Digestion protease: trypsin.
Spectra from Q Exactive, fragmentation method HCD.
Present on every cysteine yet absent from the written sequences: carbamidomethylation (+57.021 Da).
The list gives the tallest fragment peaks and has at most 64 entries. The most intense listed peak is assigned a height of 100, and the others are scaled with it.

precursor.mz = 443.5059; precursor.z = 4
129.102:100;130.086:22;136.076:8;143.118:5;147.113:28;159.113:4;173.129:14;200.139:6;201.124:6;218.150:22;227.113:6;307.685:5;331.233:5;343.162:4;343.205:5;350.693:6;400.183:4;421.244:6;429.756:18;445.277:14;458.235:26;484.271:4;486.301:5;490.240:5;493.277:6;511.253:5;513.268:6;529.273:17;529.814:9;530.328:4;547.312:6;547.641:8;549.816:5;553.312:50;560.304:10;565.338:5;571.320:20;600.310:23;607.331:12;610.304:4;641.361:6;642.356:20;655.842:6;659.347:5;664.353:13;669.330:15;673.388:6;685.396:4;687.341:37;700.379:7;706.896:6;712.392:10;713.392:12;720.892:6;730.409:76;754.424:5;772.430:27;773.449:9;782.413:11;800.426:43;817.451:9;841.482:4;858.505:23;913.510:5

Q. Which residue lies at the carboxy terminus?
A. K, that is, lysine.

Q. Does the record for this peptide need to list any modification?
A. Yes. Modification entry: deamidation on N13.

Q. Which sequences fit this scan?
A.
* ISRVDAASLKGLN[Deamidated]NLAK - strong, 95%
* ISRVDAASLKGLNN[Deamidated]LAK - very weak, 5%
These differ only in where the modification sits.

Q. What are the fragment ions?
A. 147.113 is y1; 218.150 is y2; 331.233 is y3; 445.277 is y4; 560.304 is y5; 673.388 is y6; 730.409 is y7; 858.505 is y8; 429.756 is y8²⁺; 486.301 is y9²⁺; 529.814 is y10²⁺; 565.338 is y11²⁺; 553.312 is y16³⁺; 201.124 is b2; 571.320 is b5; 642.356 is b6; 713.392 is b7; 800.426 is b8; 913.510 is b9; 549.816 is b11²⁺; 720.892 is b14²⁺; 129.102 is y1-H2O; 130.086 is y1-NH3; 200.139 is y2-H2O; 841.482 is y8-NH3; 421.244 is y8-NH3²⁺; 782.413 is b8-H2O; 173.129 is a2; 685.396 is a7; 772.430 is a8; 343.162 is int. LN[Deamidated]N; 400.183 is int. GLN[Deamidated]N; 458.235 is int. SRVD

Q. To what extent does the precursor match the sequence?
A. Calculated m/z: 443.5073; error: -3.1 ppm.

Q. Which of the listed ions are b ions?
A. b2, b5, b6, b7, b8, b9, b11 and b14.

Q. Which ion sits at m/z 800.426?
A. m/z 800.426 is labelled b8, which refers to the first 8 residues (ISRVDAAS), charge 1+.